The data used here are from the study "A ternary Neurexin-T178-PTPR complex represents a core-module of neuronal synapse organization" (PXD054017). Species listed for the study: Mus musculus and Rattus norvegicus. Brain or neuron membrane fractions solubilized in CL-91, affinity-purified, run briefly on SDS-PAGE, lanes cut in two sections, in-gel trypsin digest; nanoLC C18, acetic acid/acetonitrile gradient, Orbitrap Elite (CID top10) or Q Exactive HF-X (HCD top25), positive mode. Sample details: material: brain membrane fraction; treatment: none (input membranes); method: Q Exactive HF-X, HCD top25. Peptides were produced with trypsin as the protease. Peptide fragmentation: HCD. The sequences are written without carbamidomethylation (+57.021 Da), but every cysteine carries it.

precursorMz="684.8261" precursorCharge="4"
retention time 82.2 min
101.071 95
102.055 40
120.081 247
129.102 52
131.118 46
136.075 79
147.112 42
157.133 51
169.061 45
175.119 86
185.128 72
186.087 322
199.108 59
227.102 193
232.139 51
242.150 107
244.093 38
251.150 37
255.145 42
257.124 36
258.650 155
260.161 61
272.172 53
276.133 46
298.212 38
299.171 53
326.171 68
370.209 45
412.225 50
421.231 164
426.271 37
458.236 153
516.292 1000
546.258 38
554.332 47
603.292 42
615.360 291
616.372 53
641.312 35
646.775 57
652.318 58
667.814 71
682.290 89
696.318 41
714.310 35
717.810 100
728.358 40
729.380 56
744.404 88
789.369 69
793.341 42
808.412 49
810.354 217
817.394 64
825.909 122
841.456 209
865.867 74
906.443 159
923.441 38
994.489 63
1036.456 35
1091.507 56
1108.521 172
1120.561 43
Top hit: IAQSTEVLFQGQAALDCDHGHPEGR [confident, 99%]
PTMs: only the fixed ones; Chemical formula: C115H178N36O40S; Monoisotopic mass: 2735.2722 Da; Share of listed intensity explained: 26%; Bond coverage: 12 of 24; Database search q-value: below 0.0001; Source protein: Plexin-C1 (Plxnc1, Q9QZC2); Position in protein: 267-291; Organism: Mus musculus; Order not fixed by the main ion series: I1-A2, Q3-V7, L8-Q10, G11-Q12, L15-D18, P22-E23
Peak annotations:
175.119  y1
232.139  y2
458.236  y4
199.108  y5+++
652.318  y6
789.369  y7
646.775  y11++
682.290  y12++
717.810  y13++
810.354  y15++
185.128  b2
729.380  b7
865.867  y16-NH3++
157.133  a2
257.124  int(GQA)
101.071  imm. Q
102.055  imm. E
120.081  imm. F